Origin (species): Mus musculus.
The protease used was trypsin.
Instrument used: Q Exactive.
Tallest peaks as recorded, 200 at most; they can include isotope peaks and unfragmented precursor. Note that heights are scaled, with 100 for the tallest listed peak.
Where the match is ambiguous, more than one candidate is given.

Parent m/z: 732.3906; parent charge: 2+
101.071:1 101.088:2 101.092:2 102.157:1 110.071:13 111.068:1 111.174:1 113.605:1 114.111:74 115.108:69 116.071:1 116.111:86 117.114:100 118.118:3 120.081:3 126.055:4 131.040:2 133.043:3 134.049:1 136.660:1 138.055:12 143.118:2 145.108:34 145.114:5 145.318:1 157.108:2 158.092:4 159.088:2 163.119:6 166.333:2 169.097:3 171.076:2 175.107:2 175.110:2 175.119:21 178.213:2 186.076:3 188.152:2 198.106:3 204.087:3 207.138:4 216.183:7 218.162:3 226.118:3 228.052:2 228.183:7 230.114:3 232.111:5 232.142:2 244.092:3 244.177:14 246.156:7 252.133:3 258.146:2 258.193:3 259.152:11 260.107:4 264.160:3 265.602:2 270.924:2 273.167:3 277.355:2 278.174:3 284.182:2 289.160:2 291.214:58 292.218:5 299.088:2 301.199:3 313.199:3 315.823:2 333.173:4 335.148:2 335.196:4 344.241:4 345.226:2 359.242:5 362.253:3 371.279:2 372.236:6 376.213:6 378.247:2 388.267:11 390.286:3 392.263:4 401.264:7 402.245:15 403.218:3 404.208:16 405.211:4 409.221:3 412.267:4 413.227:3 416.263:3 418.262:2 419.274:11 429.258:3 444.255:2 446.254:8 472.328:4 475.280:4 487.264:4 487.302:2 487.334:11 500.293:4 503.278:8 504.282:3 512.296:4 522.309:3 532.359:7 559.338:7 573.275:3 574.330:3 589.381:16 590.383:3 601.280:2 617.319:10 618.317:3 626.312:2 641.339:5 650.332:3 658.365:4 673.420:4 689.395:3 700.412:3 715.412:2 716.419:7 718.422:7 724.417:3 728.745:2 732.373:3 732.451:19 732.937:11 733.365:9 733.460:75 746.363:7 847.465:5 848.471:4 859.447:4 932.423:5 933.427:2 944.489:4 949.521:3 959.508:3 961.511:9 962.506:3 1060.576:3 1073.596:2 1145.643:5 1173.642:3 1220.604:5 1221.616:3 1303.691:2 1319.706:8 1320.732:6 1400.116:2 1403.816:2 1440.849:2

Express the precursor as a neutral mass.
1462.767 Da, calculated as (m/z − 1.00728) × 2.

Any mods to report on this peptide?
Yes, the following: an iTRAQ 4-plex tag on the N-terminus, carbamidomethylation on C2 and an iTRAQ 4-plex tag on K10.

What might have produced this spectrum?
(+144.10)-VC(+57.02)VNEEGIQK(+144.10)
Probability: 99%
Competing matches: none

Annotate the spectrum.
117.114  reporter ion
116.111  reporter ion
114.111  reporter ion
115.108  reporter ion
291.214  y1
145.108  cleaved tag
404.208  b2
589.381  y4
402.245  y2-NH3
244.177  b1
419.274  y2
617.319  b4
961.511  y7
503.278  b3
216.183  a1
718.422  y5
401.264  y2-H2O
746.363  b5
532.359  y3
376.213  a2
292.218  y1 isotope
847.465  y6
932.423  b7
1220.604  y9
405.211  b2 isotope
475.280  a3
848.471  y6 isotope
944.489  y7-NH3
118.118  reporter ion isotope
962.506  y7 isotope
504.282  b3 isotope
1060.576  y8
700.412  y5-H2O
590.383  y4 isotope
133.043  imm. C(cam)
1221.616  y9 isotope
618.317  b4 isotope
933.427  b7 isotope
101.071  imm. Q